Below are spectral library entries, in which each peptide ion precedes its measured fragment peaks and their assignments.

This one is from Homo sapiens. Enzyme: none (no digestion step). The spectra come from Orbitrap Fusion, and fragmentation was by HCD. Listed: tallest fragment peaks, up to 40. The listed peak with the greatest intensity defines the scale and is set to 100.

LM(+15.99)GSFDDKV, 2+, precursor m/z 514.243
mz 129.102 abund 100
mz 86.096 abund 99 immonium L/I
mz 180.102 abund 75
mz 767.356 abund 60 y7
mz 84.081 abund 54 immonium K-NH3
mz 261.127 abund 24 b2
mz 120.081 abund 23 immonium F
mz 914.390 abund 20 y8
mz 197.128 abund 18 b2-CH4SO
mz 361.208 abund 16 y3
mz 226.119 abund 15
mz 246.181 abund 14 y2
mz 796.455 abund 13
mz 169.133 abund 13
mz 132.102 abund 12
mz 482.244 abund 11 precursor-CH4SO^2+
mz 244.129 abund 10 internal DK
mz 449.257 abund 9
mz 233.150 abund 8
mz 667.275 abund 8 b6
mz 118.086 abund 8 y1
mz 850.392 abund 8 y8-CH4SO
mz 323.135 abund 7
mz 476.235 abund 7 y4
mz 244.100 abund 7
mz 110.071 abund 6
mz 457.700 abund 6 y8^2+
mz 378.129 abund 6 internal FDD
mz 205.064 abund 6 internal M(+15.99)G
mz 505.237 abund 6 precursor-H2O^2+
mz 749.347 abund 6 y7-H2O
mz 785.453 abund 6
mz 522.184 abund 6
mz 782.301 abund 6 b7
mz 173.128 abund 6
mz 623.304 abund 6 y5
mz 263.103 abund 5 internal FD
mz 897.503 abund 5
mz 209.092 abund 5
mz 710.335 abund 5 y6
Estimated probability: 0.99